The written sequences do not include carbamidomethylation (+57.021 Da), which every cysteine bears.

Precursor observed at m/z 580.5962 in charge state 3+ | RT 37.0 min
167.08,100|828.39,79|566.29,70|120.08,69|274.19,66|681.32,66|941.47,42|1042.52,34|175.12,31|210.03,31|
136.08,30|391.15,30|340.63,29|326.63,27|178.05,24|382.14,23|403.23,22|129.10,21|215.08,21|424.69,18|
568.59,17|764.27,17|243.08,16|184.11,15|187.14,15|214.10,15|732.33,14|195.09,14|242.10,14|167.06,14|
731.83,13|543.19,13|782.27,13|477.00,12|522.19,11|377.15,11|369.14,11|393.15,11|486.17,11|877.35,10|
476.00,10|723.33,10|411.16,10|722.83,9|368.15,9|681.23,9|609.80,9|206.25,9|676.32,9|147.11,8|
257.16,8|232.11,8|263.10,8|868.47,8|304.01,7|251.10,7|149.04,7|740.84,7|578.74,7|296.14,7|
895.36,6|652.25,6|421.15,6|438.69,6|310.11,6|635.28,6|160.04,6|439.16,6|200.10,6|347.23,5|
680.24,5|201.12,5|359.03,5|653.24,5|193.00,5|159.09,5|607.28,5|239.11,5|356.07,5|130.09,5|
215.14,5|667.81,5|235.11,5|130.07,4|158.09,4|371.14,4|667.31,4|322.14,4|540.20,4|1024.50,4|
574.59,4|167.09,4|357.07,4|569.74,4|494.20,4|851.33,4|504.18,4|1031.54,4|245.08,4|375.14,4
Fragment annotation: y1 +R 175.12, y2 +V 274.19, y3 +E 403.23, y4 +Y 566.29, y5 +D 681.32, y6 +F 828.39, y7 +L 941.47, y8 +T 1042.52, y11++ +DGH 676.32, y12++ +E 740.84, y1-NH3 158.09, y2-NH3 257.16, y8-H2O 1024.50, y10-H2O++ 609.80, y11-H2O++ 667.31, y12-H2O++ 731.83, b2-H2O 242.10, b2-NH3 243.08, b3-H2O 371.14, b4-H2O 486.17, b5-H2O 543.19, b6-H2O 680.24, b6-NH3 681.23, b6-H2O++ 340.63, b7-NH3 782.27, b7-H2O++ 391.15, b8-NH3 895.36, b10-H2O++ 578.74, a2 232.11, precursor-H2O+++ 574.59, internal-GH-CO 167.09, internal-TL-CO 187.14, internal-GH 195.09, internal-TL 215.14, internal-FD-CO 235.11, internal-HT 239.11, internal-ED 245.08, internal-FD 263.10, internal-GHT 296.14, internal-DGH 310.11, internal-DGHT 411.16, internal-EDGH 439.16, immonium F 120.08, immonium Y 136.08, y11-H2O++ isotope 667.81, y12-H2O++ isotope 732.33
Possible sequences:
1. QMEDGHTLFDYEVR (prob. 99%)
Modifications: none | Mass error: +2.7 ppm | Backbone bonds with an ion: 10 of 13 | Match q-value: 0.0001 | Source protein: E3 ubiquitin-protein ligase UHRF1 (UHRF1, Q96T88) | Position in protein: 51-64 | Species: Homo sapiens | Neutral mass: 1738.767 Da | Order not fixed by the main ion series: Q1-M2, D4-H6

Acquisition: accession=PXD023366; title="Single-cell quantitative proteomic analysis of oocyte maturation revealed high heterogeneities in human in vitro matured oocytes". Source species: Homo sapiens. Recorded for this sample: material: oocyte (single cell); time: germinal vesicle stage; treatment: none (immature). The proteins were cleaved with trypsin. The measurements used Q Exactive HF as the mass spectrometer and HCD for fragmentation.